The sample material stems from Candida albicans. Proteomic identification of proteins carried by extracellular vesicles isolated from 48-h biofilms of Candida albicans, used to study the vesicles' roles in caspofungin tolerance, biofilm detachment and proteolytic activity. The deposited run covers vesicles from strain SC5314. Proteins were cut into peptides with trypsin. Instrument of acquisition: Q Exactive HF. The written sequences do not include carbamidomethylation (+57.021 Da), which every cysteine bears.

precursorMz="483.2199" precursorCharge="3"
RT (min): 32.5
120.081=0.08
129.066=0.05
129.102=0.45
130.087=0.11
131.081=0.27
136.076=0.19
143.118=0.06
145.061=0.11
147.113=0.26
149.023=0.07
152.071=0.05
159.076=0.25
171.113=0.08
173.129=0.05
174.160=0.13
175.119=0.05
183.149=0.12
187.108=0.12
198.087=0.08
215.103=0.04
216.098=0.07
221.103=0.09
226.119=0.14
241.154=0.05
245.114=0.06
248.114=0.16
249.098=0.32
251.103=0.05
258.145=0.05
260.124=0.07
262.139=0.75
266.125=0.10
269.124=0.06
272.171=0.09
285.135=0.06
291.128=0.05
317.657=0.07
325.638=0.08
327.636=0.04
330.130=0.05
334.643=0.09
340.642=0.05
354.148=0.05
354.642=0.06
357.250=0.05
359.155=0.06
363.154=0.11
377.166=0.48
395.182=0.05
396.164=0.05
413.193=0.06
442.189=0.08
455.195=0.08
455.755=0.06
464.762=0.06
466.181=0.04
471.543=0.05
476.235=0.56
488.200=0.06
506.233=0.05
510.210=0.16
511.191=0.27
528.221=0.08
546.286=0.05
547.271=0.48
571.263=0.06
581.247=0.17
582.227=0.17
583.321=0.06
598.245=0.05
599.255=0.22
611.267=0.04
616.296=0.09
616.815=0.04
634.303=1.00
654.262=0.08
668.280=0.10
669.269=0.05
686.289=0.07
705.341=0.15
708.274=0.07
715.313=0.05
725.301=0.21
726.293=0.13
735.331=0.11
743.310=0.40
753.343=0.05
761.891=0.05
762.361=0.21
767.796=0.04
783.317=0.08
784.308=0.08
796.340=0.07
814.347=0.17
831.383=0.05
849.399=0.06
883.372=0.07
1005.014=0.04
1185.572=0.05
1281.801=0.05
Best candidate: QHFDASGASAVDDK
Confidence: 99%
Could also be: none in contention
Chemical formula: C60H90N18O24; Calculated monoisotopic mass: 1446.6375 Da; Precursor mass error: +0.2 ppm; Matched intensity: 76%; Precursor neutral mass: 1446.638 Da
Assignments: 147.113: y_1 | 262.139: y_2 | 377.166: y_3 | 476.235: y_4 | 547.271: y_5 | 634.303: y_6 | 317.657: y_6++ | 705.341: y_7 | 762.361: y_8 | 849.399: y_9 | 266.125: b_2 | 413.193: b_3 | 528.221: b_4 | 599.255: b_5 | 686.289: b_6 | 743.310: b_7 | 814.347: b_8 | 129.102: y_1-H2O | 130.087: y_1-NH3 | 245.114: y_2-NH3 | 359.155: y_3-H2O | 616.296: y_6-H2O | 831.383: y_9-H2O | 248.114: b_2-H2O | 249.098: b_2-NH3 | 395.182: b_3-H2O | 396.164: b_3-NH3 | 510.210: b_4-H2O | 511.191: b_4-NH3 | 581.247: b_5-H2O | 582.227: b_5-NH3 | 291.128: b_5-H2O++ | 668.280: b_6-H2O | 334.643: b_6-H2O++ | 725.301: b_7-H2O | 363.154: b_7-H2O++ | 796.340: b_8-H2O | 883.372: b_9-H2O | 442.189: b_9-H2O++ | 571.263: a_5 | 715.313: a_7 | 129.066: int. GA | 131.081: int. AS-CO | 143.118: int. AV-CO | 145.061: int. SG | 159.076: int. AS | 171.113: int. AV | 187.108: int. VD-CO | 198.087: int. ASG-H2O | 215.103: int. VD | 216.098: int. ASG | 258.145: int. SAV | 285.135: int. HF | 330.130: int. VDD | 120.081: immonium F